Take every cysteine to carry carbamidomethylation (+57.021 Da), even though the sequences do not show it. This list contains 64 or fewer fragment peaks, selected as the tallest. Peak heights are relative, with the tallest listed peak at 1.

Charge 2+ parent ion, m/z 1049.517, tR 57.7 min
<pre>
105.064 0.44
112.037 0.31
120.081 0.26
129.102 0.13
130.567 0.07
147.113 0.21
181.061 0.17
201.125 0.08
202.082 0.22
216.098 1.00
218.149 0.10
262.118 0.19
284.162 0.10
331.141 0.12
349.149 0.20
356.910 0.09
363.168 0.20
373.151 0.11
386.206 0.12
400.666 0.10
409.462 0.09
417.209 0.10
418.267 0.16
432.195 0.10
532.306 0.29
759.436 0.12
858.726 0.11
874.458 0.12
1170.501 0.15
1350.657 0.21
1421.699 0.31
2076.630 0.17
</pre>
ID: SQFNSLASNFQDNINSLAK (prob. 99%)
PTMs: none
Elemental formula: C90H140N26O32
Share of listed intensity explained: 64%
Backbone bonds with an ion: 10 of 18
Observed mass: 2097.019 Da
Fragment matches:
<pre>
105.064 0.44 ?
112.037 0.31 ?
120.081 0.26 immonium F
129.102 0.13 y1-H2O
130.567 0.07 ?
147.113 0.21 y1
181.061 0.17 ?
201.125 0.08 y2-NH3
202.082 0.22 internal NS
216.098 1.00 b2
218.149 0.10 y2
262.118 0.19 internal FN
284.162 0.10 ?
331.141 0.12 internal FNS-H2O
349.149 0.20 internal FNS
356.910 0.09 ?
363.168 0.20 b3
373.151 0.11 ?
386.206 0.12 ?
400.666 0.10 ?
409.462 0.09 ?
417.209 0.10 ?
418.267 0.16 y4
432.195 0.10 ?
532.306 0.29 y5
759.436 0.12 y7
858.726 0.11 ?
874.458 0.12 y8
1170.501 0.15 ?
1350.657 0.21 y12
1421.699 0.31 y13
2076.630 0.17 ?
</pre>

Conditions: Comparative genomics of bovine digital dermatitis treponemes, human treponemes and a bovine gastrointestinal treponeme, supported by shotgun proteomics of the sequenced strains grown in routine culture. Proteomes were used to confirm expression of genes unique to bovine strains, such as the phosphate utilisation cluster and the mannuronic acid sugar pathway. Experimental condition: organism: Treponema pedis; material: cell pellet. enzyme=trypsin. The measurements were made on Q Exactive.